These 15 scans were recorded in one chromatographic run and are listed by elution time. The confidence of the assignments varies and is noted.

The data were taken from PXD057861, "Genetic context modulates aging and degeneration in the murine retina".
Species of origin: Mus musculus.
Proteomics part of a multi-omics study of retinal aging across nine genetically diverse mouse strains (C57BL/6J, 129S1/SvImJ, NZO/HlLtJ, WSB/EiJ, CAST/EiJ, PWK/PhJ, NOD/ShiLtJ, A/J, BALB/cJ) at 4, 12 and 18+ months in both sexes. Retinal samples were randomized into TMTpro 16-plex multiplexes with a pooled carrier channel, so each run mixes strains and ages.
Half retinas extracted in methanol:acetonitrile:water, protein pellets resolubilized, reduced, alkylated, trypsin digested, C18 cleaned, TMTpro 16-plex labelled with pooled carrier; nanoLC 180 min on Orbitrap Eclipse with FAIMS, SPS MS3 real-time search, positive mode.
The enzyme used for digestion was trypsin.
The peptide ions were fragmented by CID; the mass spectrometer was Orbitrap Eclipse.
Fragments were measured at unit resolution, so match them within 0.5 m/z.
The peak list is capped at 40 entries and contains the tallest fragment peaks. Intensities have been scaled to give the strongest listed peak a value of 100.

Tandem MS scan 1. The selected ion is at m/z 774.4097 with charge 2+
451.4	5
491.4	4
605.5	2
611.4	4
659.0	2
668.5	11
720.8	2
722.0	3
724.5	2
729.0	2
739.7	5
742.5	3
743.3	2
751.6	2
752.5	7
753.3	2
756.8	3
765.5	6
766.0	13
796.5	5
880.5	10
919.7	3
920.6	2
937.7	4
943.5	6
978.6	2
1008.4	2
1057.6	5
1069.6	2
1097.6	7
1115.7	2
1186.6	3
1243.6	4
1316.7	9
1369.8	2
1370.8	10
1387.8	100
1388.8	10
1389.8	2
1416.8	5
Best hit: (+304.21)-GENFQGC(+57.02)K(+304.21)
Estimated confidence: confident
Theoretical neutral mass: 1546.8059 Da
Backbone bonds with an ion: 7 of 7
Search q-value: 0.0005
Protein match: Beta-crystallin A2 (Cryba2, Q9JJV1)
Taxon: Mus musculus
Residues the ladder does not order: none
Explained peaks:
451.4 → y1
611.4 → y2
668.5 → y3
796.5 → y4
943.5 → y5
1057.6 → y6
1186.6 → y7
491.4 → b2
605.5 → b3
752.5 → b4
880.5 → b5
937.7 → b6
1097.6 → b7
919.7 → b6-H2O
765.5 → precursor-H2O^2

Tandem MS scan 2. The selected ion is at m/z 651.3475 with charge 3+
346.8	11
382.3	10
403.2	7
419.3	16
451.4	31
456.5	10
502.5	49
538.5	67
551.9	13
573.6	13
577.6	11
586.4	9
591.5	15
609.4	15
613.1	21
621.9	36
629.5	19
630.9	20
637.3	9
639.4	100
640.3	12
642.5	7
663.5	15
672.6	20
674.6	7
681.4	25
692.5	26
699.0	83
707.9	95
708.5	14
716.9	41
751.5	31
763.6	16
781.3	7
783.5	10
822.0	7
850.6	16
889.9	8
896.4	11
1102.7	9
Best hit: unassigned

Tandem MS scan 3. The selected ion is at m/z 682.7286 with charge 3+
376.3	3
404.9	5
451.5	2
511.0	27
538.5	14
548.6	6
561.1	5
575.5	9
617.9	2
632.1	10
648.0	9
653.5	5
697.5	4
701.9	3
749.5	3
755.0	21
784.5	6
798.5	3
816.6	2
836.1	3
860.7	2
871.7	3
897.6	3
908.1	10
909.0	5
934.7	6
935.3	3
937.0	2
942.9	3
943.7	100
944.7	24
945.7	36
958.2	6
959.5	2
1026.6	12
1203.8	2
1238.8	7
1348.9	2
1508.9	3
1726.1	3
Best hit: (+304.21)-AK(+304.21)PDELMDSK(+304.21)
Estimated confidence: confident
Theoretical neutral mass: 2045.1649 Da
Backbone bonds with an ion: 8 of 9
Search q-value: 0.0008
Protein match: Vesicle-associated membrane protein-associated protein A (Vapa, Q9WV55)
Taxon: Mus musculus
Residues the ladder does not order: P3-D4
Explained peaks:
451.5 → y1
538.5 → y2
653.5 → y3
784.5 → y4
897.6 → y5
1026.6 → y6
1238.8 → y8
836.1 → y9^2
376.3 → b1
404.9 → b2^2
511.0 → b4^2
575.5 → b5^2
632.1 → b6^2
697.5 → b7^2
1508.9 → b8
755.0 → b8^2
798.5 → b9^2

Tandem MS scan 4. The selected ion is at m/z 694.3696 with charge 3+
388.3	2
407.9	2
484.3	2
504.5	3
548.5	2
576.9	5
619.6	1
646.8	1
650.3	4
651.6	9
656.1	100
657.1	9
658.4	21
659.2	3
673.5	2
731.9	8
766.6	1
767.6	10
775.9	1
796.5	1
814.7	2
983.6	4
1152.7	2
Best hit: (+304.21)-SSGPYGGGGQYFAK(+304.21)P
Estimated confidence: probable
Theoretical neutral mass: 2080.0875 Da
Backbone bonds with an ion: 5 of 14
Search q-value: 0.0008
Protein match: Heterogeneous nuclear ribonucleoprotein A1 (Hnrnpa1, P49312)
Taxon: Mus musculus
Residues the ladder does not order: S1-Q10
Explained peaks:
548.5 → y2
619.6 → y3
766.6 → y4
1152.7 → b10
576.9 → b10^2
658.4 → b11^2
731.9 → b12^2
767.6 → b13^2
983.6 → b14^2
656.1 → b14^3

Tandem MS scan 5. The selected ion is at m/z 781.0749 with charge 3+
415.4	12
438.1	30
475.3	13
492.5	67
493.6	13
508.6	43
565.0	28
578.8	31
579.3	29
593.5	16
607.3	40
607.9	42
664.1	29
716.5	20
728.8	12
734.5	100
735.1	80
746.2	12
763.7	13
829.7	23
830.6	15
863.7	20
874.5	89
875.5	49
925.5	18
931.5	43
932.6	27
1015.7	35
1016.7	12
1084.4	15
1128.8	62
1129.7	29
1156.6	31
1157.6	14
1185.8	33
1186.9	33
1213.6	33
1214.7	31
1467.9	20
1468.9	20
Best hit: (+304.21)-GLP(+15.99)GALGEIGPQGPP(+15.99)GDP(+15.99)GFR
Estimated confidence: likely
Explained peaks:
492.5 → y4
874.5 → y8
438.1 → y8^2
931.5 → y9
1156.6 → y11
578.8 → y11^2
1213.6 → y12
664.1 → y13^2
728.8 → y14^2
716.5 → b5
829.7 → b6
415.4 → b6^2
1015.7 → b8
508.6 → b8^2
1128.8 → b9
565.0 → b9^2
1185.8 → b10
593.5 → b10^2
1467.9 → b13
734.5 → b13^2
1084.4 → b20^2
475.3 → b2 or y4-NH3
607.3 → y5 or y12^2
493.6 → y4 M+1
830.6 → b6 M+1
875.5 → y8 M+1
932.6 → y9 M+1
1016.7 → b8 M+1
1129.7 → b9 M+1
1157.6 → y11 M+1
1214.7 → y12 M+1
1468.9 → b13 M+1

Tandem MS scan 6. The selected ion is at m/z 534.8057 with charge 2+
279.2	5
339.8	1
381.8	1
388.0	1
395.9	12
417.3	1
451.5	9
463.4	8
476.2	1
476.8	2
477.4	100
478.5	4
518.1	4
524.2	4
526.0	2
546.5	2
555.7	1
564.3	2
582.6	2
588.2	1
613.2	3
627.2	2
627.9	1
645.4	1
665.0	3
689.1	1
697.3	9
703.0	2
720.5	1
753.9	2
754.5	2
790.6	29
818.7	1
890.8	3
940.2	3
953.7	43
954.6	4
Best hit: (+304.21)-ALGPFYP
Estimated confidence: probable
Theoretical neutral mass: 1067.5976 Da
Backbone bonds with an ion: 3 of 6
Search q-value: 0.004
Protein match: Alpha-crystallin A chain (Cryaa, P24622)
Taxon: Mus musculus
Residues the ladder does not order: A1-G3, P4-F5
Explained peaks:
279.2 → y2
546.5 → b3
790.6 → b5
953.7 → b6
954.6 → b6 M+1

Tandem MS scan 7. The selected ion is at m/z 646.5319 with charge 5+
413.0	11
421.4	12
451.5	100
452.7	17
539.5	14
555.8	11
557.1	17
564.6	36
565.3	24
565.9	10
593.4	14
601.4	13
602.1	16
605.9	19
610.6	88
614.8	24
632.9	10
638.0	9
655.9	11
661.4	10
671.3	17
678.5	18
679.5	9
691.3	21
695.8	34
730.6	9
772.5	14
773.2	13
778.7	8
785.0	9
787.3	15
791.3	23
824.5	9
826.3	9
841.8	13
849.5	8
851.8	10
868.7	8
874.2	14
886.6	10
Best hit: (+304.21)-AYAPSGNYVAC(+57.02)GGLDNIC(+57.02)SIYNLK(+304.21)
Estimated confidence: probable
Theoretical neutral mass: 3227.6241 Da
Backbone bonds with an ion: 7 of 23
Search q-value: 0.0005
Residues the ladder does not order: A1-Y2, P4-G13, L14-I20
Explained peaks:
451.5 → y1
564.6 → y2
678.5 → y3
841.8 → y4
539.5 → b2
610.6 → b3
787.3 → b13^2
679.5 → y3 M+1

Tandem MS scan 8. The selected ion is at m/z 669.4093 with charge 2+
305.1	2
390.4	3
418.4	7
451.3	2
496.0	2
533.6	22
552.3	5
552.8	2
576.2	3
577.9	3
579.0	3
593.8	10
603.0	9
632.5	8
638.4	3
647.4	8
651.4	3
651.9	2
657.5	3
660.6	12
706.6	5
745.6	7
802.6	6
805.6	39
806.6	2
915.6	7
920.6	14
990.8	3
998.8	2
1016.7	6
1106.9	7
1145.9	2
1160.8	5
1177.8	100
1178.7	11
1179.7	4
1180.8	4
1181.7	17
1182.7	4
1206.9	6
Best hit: (+304.21)-LDVLGLTFR
Estimated confidence: likely
Could also be: (+304.21)-LDVIGLTFR, unlikely
Leucine and isoleucine cannot be told apart here.
Explained peaks under the best match:
706.6 → y6
805.6 → y7
920.6 → y8
418.4 → b1
533.6 → b2
632.5 → b3
745.6 → b4
802.6 → b5
915.6 → b6
1016.7 → b7
998.8 → b7-H2O
1145.9 → b8-H2O
390.4 → a1
660.6 → precursor-H2O^2
806.6 → y7 M+1

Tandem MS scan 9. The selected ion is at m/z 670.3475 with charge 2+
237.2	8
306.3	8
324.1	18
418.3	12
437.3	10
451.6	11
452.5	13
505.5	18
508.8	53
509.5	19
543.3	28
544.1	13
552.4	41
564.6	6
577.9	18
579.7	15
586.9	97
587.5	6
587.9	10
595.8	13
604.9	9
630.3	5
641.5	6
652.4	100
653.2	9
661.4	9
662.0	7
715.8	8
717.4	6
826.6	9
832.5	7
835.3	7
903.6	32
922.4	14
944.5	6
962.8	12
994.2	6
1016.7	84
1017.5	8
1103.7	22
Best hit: (+304.21)-ISPDWISSM
Estimated confidence: confident
Theoretical neutral mass: 1338.6814 Da
Backbone bonds with an ion: 6 of 8
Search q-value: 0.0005
Protein match: WD repeat-containing protein 7 (Wdr7, Q920I9)
Taxon: Mus musculus
Residues the ladder does not order: P3-D4, S8-M9
Explained peaks:
237.2 → y2
324.1 → y3
437.3 → y4
835.3 → y7
922.4 → y8
418.3 → b1
505.5 → b2
717.4 → b4
903.6 → b5
1016.7 → b6
1103.7 → b7
306.3 → y3-H2O
661.4 → precursor-H2O^2

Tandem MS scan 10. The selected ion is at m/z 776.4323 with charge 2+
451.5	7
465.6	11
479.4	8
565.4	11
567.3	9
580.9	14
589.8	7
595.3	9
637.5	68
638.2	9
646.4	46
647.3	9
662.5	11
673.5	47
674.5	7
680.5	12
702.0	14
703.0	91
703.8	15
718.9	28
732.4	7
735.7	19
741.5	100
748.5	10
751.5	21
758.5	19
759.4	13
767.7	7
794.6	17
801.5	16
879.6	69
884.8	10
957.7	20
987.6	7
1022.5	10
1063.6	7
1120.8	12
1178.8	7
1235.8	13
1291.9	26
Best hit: (+304.21)-LFSVQPDSLLE
Estimated confidence: confident
Theoretical neutral mass: 1550.8517 Da
Backbone bonds with an ion: 5 of 10
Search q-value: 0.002
Protein match: Rod cGMP-specific 3',5'-cyclic phosphodiesterase subunit beta (Pde6b, P23440)
Taxon: Mus musculus
Residues the ladder does not order: L1-F2, S3-V4, P6-S8, L10-E11
Explained peaks:
673.5 → y6
801.5 → y7
987.6 → y9
565.4 → b2
751.5 → b4
879.6 → b5
1178.8 → b8
1291.9 → b9
1063.6 → a7
767.7 → precursor-H2O^2
674.5 → y6 M+1

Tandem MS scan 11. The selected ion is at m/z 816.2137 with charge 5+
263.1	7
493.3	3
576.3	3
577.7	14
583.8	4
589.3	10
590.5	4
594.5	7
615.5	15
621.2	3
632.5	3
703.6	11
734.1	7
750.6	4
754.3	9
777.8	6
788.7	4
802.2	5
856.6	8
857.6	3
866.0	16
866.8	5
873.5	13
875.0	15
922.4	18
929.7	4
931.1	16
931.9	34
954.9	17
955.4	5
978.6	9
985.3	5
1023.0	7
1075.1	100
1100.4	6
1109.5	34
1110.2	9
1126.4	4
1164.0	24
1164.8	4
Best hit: (+304.21)-AMAALTDHPYASLTLPDDAASDC(+57.02)LFLRPGLPGATPF
Estimated confidence: possible
Explained peaks:
263.1 → y2
589.3 → y6
856.6 → y9
1109.5 → y21^2
978.6 → b7
931.1 → b15^2
1164.0 → b30^3
590.5 → y6 M+1
857.6 → y9 M+1

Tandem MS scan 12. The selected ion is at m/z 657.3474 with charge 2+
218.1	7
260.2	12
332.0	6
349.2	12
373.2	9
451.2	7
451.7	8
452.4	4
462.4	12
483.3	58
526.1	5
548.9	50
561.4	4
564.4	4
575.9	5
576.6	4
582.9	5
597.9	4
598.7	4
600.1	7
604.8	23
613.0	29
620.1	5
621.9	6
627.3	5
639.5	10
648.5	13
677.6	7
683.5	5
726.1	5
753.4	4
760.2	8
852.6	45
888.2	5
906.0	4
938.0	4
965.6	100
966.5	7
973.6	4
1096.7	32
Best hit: (+304.21)-WDFVIMQA
Estimated confidence: confident
Theoretical neutral mass: 1312.6810 Da
Backbone bonds with an ion: 4 of 7
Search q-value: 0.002
Protein match: Regulator of G-protein signaling 9 (Rgs9, O54828)
Taxon: Mus musculus
Residues the ladder does not order: W1-F3, Q7-A8
Explained peaks:
218.1 → y2
349.2 → y3
462.4 → y4
561.4 → y5
753.4 → b3
852.6 → b4
965.6 → b5
1096.7 → b6
648.5 → precursor-H2O^2
966.5 → b5 M+1

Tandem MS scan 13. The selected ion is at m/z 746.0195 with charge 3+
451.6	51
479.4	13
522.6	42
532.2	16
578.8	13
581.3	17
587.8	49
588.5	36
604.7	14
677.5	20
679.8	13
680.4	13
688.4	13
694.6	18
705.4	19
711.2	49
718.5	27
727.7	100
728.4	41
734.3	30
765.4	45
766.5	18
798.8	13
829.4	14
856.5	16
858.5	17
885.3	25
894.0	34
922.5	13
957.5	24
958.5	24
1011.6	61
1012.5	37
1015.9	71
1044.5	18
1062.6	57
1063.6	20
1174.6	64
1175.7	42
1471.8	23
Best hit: (+304.21)-FELSDDYPSLPSMGWTS
Estimated confidence: probable
Theoretical neutral mass: 2235.0366 Da
Backbone bonds with an ion: 9 of 16
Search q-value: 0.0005
Protein match: Beta-crystallin A2 (Cryba2, Q9JJV1)
Taxon: Mus musculus
Residues the ladder does not order: F1-L3, S4-D6, P8-S9, P11-S12, T16-S17
Explained peaks:
581.3 → y5
765.4 → y7
1062.6 → y10
694.6 → b3
1011.6 → b6
1174.6 → b7
679.8 → b9^2
1471.8 → b10
894.0 → b13^2
922.5 → b14^2
1015.9 → b15^2
1044.5 → y10-H2O
727.7 → b10-H2O^2
885.3 → b13-H2O^2
766.5 → y7 M+1
1012.5 → b6 M+1
1063.6 → y10 M+1
1175.7 → b7 M+1

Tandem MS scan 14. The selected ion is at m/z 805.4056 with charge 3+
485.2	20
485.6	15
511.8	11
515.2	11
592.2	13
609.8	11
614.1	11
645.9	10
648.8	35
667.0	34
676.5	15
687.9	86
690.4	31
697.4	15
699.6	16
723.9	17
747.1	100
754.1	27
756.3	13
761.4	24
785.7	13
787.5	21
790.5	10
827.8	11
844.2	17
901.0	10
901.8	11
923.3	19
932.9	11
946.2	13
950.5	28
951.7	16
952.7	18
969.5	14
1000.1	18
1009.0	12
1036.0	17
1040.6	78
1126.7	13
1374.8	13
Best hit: (+304.21)-SLDADYAPLQQFFVVMEH
Estimated confidence: probable
Theoretical neutral mass: 2413.1949 Da
Backbone bonds with an ion: 7 of 17
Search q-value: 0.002
Protein match: RUN and FYVE domain-containing protein 1 (Rufy1, Q8BIJ7)
Taxon: Mus musculus
Residues the ladder does not order: S1-Y6, P8-Q11, M16-H18
Explained peaks:
515.2 → y4
761.4 → y6
1374.8 → y11
687.9 → y11^2
969.5 → b6
1040.6 → b7
754.1 → b11^2
827.8 → b12^2
901.0 → b13^2
950.5 → b14^2
1000.1 → b15^2

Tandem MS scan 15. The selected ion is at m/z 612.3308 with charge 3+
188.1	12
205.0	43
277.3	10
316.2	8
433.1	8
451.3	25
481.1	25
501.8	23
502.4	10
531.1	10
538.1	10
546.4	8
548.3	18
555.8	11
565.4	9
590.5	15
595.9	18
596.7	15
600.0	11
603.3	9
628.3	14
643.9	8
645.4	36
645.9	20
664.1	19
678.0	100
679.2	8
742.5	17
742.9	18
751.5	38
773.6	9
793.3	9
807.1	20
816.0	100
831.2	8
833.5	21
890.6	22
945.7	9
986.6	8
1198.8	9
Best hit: (+304.21)-QIVWNGPVGVFEW
Estimated confidence: confident
Theoretical neutral mass: 1833.9738 Da
Backbone bonds with an ion: 10 of 12
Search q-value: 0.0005
Protein match: Phosphoglycerate kinase 1 (Pgk1, P09411)
Taxon: Mus musculus
Residues the ladder does not order: P7-V8, G9-V10
Explained peaks:
205.0 → y1
481.1 → y3
833.5 → y7
890.6 → y8
433.1 → b1
546.4 → b2
645.4 → b3
831.2 → b4
945.7 → b5
501.8 → b6^2
1198.8 → b8
600.0 → b8^2
678.0 → b10^2
751.5 → b11^2
816.0 → b12^2
316.2 → y2-H2O
986.6 → y9-H2O
742.5 → b11-H2O^2
807.1 → b12-H2O^2
628.3 → b9^2 or b3-NH3